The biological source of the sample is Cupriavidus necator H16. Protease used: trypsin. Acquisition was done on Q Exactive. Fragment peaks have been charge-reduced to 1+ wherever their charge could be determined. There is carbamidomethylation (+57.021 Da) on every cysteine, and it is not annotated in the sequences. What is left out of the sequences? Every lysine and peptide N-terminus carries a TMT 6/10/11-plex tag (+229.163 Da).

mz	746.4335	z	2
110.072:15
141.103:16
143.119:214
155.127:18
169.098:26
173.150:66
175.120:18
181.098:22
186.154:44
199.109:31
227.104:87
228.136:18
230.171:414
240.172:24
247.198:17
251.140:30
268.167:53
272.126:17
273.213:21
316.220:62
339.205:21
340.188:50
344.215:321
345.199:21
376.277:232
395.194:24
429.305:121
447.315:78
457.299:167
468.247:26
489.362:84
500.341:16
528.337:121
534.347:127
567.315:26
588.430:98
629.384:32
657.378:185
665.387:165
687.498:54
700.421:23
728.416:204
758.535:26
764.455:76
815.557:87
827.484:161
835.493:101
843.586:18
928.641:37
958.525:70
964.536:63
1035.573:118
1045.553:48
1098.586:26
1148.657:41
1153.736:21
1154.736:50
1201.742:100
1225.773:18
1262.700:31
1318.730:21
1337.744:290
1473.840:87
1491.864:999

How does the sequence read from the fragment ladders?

The precursor at m/z 746.4335, charge 2+, has a neutral mass of 1490.852 Da.

y series, reading in from the C-terminus, initial value water plus a proton (19.018):
y1 376.277: +357.259 = K(+229.16)
y2 447.315: +71.038 = A
y3 534.347: +87.032 = S
y4 665.387: +131.040 = M
y5 764.455: +99.068 = V
y6 835.493: +71.038 = A
y7 964.536: +129.043 = E
y8 1035.573: +71.037 = A
y9 1148.657: +113.084 = L/I
From: last y ion; to: whole peptide (MH+); difference: 343.20 = N with the terminal +229.16

The b-ion series, read from the N-terminus, with a start of 1.007 (one proton):
b1 344.215: +343.208 = N with the terminal +229.16
b2 457.299: +113.084 = L/I
b3 528.337: +71.038 = A
b4 657.378: +129.041 = E
b5 728.416: +71.038 = A
b6 827.484: +99.068 = V
b7 958.525: +131.041 = M
b8 1045.553: +87.028 = S
Difference between MH+ less water and the last b ion: 428.30 = tentatively A + K(+229.16), order unknown

Match = NIAEAVMSAK, mass (calc.) = 1490.853 Da. These steps cannot tell L from I.

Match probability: 99%
Peak annotations:
  230.171 intact tag
  272.126 int(AEA)
  316.220 a1
  344.215 b1
  376.277 y1
  429.305 a2
  447.315 y2
  457.299 b2
  500.341 a3
  528.337 b3
  534.347 y3
  629.384 a4
  657.378 b4
  665.387 y4
  700.421 a5
  728.416 b5
  764.455 y5
  827.484 b6
  835.493 y6
  958.525 b7
  964.536 y7
  1035.573 y8
  1045.553 b8
  1098.586 b9-H2O
  1148.657 y9
  1491.864 prec